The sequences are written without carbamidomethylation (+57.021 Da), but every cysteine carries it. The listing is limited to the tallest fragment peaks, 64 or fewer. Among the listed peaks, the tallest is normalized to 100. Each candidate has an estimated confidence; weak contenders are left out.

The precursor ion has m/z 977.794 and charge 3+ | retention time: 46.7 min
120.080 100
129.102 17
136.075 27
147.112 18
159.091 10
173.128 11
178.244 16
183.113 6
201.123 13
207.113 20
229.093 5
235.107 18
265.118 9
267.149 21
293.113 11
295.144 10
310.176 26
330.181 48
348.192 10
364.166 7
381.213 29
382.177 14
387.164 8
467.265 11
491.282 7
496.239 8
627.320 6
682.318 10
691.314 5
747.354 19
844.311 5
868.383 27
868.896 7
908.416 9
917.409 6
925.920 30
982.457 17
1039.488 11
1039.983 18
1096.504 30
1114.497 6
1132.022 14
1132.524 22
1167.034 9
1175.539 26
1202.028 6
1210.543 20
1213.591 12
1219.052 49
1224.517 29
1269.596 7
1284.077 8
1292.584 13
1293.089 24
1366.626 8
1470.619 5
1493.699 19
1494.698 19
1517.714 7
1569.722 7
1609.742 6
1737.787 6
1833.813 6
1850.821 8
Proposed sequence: LSFFSSANNINQDLRPGSDGEWDAYK [probable]
Calculated monoisotopic mass: 2930.3471 Da
Cleavages seen: 18 of 25
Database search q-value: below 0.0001
Measured neutral mass: 2930.360 Da
Residues the ladder does not order: L1-S2, Q12-D13, L14-R15, P16-D19, G20-E21
Annotated peaks: [(120.080, "immonium F"), (1219.052, "y22^2+"), (330.181, "b3-H2O"), (925.920, "y16^2+"), (1096.504, "y19^2+"), (1224.517, "y11"), (381.213, "y3"), (868.383, "y7"), (136.075, "immonium Y"), (310.176, "y2"), (1175.539, "y21^2+"), (1293.089, "y23^2+ isotope"), (1132.524, "y20^2+ isotope"), (267.149, "int FF-CO"), (207.113, "int SF-CO"), (1210.543, "y22-NH3^2+"), (1494.698, "y13 isotope"), (747.354, "y13^2+"), (1493.699, "y13"), (235.107, "int SF"), (147.112, "y1"), (1039.983, "y18^2+ isotope"), (982.457, "y17^2+"), (129.102, "y1-H2O"), (382.177, "int SFF"), (1132.022, "y20^2+"), (1292.584, "y23^2+"), (201.123, "b2"), (1039.488, "y18^2+"), (173.128, "a2"), (159.091, "immonium W"), (348.192, "b3"), (682.318, "y5"), (295.144, "int FF"), (1167.034, "y21-NH3^2+"), (387.164, "int SANN"), (496.239, "y4"), (1850.821, "y16"), (1284.077, "y23-NH3^2+"), (364.166, "int SFF-H2O"), (868.896, "y15^2+"), (1833.813, "y16-NH3"), (183.113, "b2-H2O"), (917.409, "y16-NH3^2+"), (229.093, "int NN")]

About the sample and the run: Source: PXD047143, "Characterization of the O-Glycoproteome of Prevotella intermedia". The sample was prepared from Prevotella intermedia ATCC 25611 = DSM 20706. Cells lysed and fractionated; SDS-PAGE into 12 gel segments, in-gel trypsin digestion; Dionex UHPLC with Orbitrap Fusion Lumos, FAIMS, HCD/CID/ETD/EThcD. Conditions of this sample: strain: ATCC 25611. Peptides were produced with trypsin as the protease. Acquired on Orbitrap Fusion Lumos.